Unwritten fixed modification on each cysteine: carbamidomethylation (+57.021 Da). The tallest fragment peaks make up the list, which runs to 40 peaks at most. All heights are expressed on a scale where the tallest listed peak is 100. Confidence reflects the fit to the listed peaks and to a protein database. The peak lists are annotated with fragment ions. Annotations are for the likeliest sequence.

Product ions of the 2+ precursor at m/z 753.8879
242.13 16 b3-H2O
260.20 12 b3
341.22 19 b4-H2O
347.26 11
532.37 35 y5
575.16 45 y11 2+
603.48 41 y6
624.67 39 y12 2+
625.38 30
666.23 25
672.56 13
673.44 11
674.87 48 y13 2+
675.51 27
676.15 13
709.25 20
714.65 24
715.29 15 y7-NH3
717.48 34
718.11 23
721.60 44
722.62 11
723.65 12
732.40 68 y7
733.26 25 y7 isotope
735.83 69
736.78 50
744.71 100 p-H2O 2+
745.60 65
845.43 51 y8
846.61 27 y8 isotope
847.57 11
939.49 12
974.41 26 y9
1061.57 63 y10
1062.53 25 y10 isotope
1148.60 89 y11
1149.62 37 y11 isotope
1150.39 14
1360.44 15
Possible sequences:
1. SATVSSEIEAEKAGK: 0.99
Mods: none
Molecular formula: C62H107N17O26
Calculated mass: 1505.7573 Da
Matched intensity: 59%
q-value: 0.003
Neutral mass: 1505.761 Da
Order taken from the database: S1-A2, E11-K15

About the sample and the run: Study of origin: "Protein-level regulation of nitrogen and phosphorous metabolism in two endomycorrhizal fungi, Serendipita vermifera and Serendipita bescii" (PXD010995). Material from Serendipita vermifera MAFF 305830 was analysed. Sample details: method: 2D LC-MS/MS, LTQ Orbitrap. The protease here was trypsin. Fragments were measured at unit resolution, so match them within 0.5 m/z.